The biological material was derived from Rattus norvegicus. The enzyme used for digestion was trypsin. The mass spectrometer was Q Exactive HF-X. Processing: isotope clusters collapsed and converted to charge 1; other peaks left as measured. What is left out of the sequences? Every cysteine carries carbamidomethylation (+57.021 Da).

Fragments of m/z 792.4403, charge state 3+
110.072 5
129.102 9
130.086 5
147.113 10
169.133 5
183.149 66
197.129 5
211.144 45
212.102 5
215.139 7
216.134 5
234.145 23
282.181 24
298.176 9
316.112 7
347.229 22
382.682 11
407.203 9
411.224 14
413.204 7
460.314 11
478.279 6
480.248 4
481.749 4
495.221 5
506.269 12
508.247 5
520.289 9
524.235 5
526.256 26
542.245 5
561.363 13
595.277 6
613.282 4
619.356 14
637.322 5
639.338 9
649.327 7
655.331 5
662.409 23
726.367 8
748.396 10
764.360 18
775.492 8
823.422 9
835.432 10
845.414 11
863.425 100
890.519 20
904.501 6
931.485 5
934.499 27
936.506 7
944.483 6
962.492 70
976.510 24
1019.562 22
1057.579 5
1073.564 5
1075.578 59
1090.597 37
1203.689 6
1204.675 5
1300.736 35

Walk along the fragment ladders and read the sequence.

The precursor appears at m/z 792.4403 with charge 3+; its neutral mass is 2374.299 Da.

y ions read from the C-terminal end; the starting point is water plus a proton (19.018):
y1 147.113: +128.095 = K
y2 234.145: +87.032 = S
y3 347.229: +113.084 = L/I
y4 460.314: +113.085 = L/I
y5 561.363: +101.049 = T
y6 662.409: +101.046 = T
y7 775.492: +113.083 = L/I
y8 890.519: +115.027 = D
y9 1019.562: +129.043 = E
y10 1090.597: +71.035 = A
y11 1203.689: +113.092 = L/I
y12 1300.736: +97.047 = P
From the last y ion up to MH+: 1074.57 = an unassigned stretch

In the b series, reading runs from the N-terminus and begins at a proton (1.007):
b2 197.129: +196.122 = maybe P + V; order not shown
b3 298.176: +101.047 = T
b5 506.269: +208.093 = maybe A + H; order not shown
b6 619.356: +113.087 = L/I
b7 748.396: +129.040 = E
b8 863.425: +115.029 = D
b9 962.492: +99.067 = V
b10 1075.578: +113.086 = L/I

These steps get as far as <196.122>T<208.093>LEDVLPLAEDLTTLLSK, leaving the gaps open. Any L could be I.

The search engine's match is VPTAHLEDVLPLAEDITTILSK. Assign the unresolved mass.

Gap 196.122 -> VP (196.121)
Gap 208.093 -> AH (208.096)
Total: 2374.300 Da calculated, 2374.299 Da from the precursor.

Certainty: 99%
Fragment ions: 110.07 (imm H) | 129.10 (y1-H2O) | 130.09 (y1-NH3) | 147.11 (y1) | 169.13 (a2) | 183.15 (internal-LP-CO) | 197.13 (b2) | 211.14 (internal-LP) | 215.14 (internal-IT) | 216.13 (y2-H2O) | 234.15 (y2) | 282.18 (internal-PLA) | 298.18 (b3) | 316.11 (internal-AED) | 347.23 (y3) | 407.20 (internal-PTAH) | 411.22 (internal-PLAE) | 460.31 (y4) | 478.28 (a5) | 481.75 (b9^2) | 495.22 (internal-HLED) | 506.27 (b5) | 520.29 (internal-PTAHL) | 561.36 (y5) | 619.36 (b6) | 639.34 (internal-PLAEDI) | 649.33 (internal-PTAHLE) | 662.41 (y6) | 748.40 (b7) | 775.49 (y7) | 835.43 (a8) | 845.41 (b8-H2O) | 863.43 (b8) | 890.52 (y8) | 934.50 (a9) | 944.48 (b9-H2O) | 962.49 (b9) | 1019.56 (y9) | 1073.56 (y10-NH3) | 1075.58 (b10) | 1090.60 (y10) | 1203.69 (y11) | 1300.74 (y12)